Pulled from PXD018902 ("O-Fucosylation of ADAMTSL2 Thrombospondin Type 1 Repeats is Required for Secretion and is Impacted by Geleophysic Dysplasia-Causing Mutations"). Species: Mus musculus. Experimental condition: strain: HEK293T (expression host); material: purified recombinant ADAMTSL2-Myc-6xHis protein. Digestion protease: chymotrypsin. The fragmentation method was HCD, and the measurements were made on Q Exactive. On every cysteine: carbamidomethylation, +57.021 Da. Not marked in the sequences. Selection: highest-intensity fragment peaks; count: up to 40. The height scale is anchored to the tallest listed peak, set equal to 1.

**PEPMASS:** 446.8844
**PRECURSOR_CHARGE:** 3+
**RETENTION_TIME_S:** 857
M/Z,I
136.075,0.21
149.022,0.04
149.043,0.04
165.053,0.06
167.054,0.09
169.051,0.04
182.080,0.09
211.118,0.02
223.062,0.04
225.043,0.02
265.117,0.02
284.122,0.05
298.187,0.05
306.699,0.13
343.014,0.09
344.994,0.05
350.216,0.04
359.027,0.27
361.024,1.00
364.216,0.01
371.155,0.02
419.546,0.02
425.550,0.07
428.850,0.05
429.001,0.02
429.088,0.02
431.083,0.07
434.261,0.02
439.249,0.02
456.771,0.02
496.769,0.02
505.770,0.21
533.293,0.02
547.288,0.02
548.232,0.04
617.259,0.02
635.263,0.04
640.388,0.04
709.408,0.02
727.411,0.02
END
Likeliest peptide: ARKQGVSPADM[Oxidation]Y
Estimated confidence: 0.85
Close rivals: none
Mods: oxidation on M11
Calculated monoisotopic mass: 1337.6398 Da
Precursor mass error: -6.3 ppm
Cleavages seen: 4 of 11
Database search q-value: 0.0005
Source protein: ADAMTS-like protein 2 (Adamtsl2, Q7TSK7)
Location: 561-572
Organism: Mus musculus
Cleavage: one end was not made by the enzyme
Explained peaks: 136.075 immonium Y; 182.080 y1; 211.118 b2-NH3; 265.117 y2-CH4SO; 284.122 int(PAD); 364.216 b7^2; 371.155 int(SPAD); 425.550 precursor-CH4SO^3; 439.249 b9-H2O^2; 496.769 b10-H2O^2; 505.770 b10^2; 548.232 y5-CH4SO; 635.263 y6-CH4SO; 640.388 b6; 709.408 b7-H2O; 727.411 b7